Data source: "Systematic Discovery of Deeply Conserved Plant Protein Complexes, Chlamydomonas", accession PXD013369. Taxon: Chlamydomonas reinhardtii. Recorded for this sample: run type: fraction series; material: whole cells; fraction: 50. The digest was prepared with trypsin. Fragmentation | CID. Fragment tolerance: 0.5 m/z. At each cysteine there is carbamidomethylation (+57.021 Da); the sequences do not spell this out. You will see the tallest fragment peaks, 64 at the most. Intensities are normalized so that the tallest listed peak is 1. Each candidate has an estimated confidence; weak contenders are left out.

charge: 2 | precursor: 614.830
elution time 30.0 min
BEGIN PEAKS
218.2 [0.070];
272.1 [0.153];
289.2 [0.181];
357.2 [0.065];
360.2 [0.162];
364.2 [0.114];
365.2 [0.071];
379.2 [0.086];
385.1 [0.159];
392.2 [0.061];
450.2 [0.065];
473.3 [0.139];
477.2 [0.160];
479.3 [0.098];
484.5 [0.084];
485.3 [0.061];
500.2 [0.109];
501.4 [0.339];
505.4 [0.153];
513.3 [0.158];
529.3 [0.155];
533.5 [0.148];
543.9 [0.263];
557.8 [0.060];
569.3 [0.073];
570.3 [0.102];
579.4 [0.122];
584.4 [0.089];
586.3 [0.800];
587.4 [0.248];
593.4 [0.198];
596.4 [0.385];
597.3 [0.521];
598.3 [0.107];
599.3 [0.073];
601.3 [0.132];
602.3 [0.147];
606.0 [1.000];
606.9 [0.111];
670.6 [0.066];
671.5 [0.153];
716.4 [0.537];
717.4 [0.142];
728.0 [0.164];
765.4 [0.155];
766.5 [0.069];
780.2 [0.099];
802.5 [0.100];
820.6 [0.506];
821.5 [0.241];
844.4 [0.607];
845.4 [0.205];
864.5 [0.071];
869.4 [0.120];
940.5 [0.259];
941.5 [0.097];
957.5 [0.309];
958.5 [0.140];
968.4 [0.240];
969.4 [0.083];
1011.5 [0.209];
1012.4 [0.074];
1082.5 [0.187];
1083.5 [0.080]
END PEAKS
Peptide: AAELQDQLAAAK
Conf.: almost certain, 99%
PTMs: none | Calculated mass: 1227.6459 Da | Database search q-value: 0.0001 | Protein match: Uncharacterized protein (CHLRE_07g336750v5, A0A2K3DKA0) | Position in protein: 1266-1277 | Organism: Chlamydomonas reinhardtii
Fragment ions: y_2 +AK at 218.2 | y_3 +A at 289.2 | y_4 +A at 360.2 | y_5 +L at 473.3 | y_6 +Q at 601.3 | y_7 +D at 716.4 | y_8 +Q at 844.4 | y_9 +L at 957.5 | y_9^2 at 479.3 | y_10^2 +E at 543.9 | y_11^2 +A at 579.4 | b_3 +AAE at 272.1 | b_4 +L at 385.1 | b_5 +Q at 513.3 | b_8 +DQL at 869.4 | b_9 +A at 940.5 | b_10 +A at 1011.5 | b_11 +A at 1082.5 | a_4 at 357.2 | precursor-18^2 at 606.0 | y_7 iso1 at 717.4 | y_8 iso1 at 845.4 | b_9 iso1 at 941.5 | y_9 iso1 at 958.5 | b_10 iso1 at 1012.4 | b_11 iso1 at 1083.5